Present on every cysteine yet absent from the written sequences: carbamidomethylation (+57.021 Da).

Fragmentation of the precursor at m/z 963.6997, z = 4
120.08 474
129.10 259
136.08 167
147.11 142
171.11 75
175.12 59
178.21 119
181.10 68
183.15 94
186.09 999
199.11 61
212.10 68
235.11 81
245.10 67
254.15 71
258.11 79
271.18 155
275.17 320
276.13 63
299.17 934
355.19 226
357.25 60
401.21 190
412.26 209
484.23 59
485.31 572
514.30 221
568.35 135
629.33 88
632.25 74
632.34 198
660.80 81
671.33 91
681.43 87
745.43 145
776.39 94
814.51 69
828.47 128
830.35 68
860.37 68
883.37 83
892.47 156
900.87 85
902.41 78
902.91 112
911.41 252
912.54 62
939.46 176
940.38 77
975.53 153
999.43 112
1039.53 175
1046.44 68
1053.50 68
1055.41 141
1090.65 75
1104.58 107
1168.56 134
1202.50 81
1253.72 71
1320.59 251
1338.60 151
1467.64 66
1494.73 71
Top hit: unknown

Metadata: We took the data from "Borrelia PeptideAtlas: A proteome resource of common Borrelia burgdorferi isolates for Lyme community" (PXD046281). Sampled organism(s): Borreliella burgdorferi. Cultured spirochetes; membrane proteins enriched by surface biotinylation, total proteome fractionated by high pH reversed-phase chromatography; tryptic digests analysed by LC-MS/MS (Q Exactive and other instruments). Conditions of this sample: run type: fraction series; strain: B31-5A4; extract: total proteome, high pH reversed-phase fractionation; fraction: fraction 10.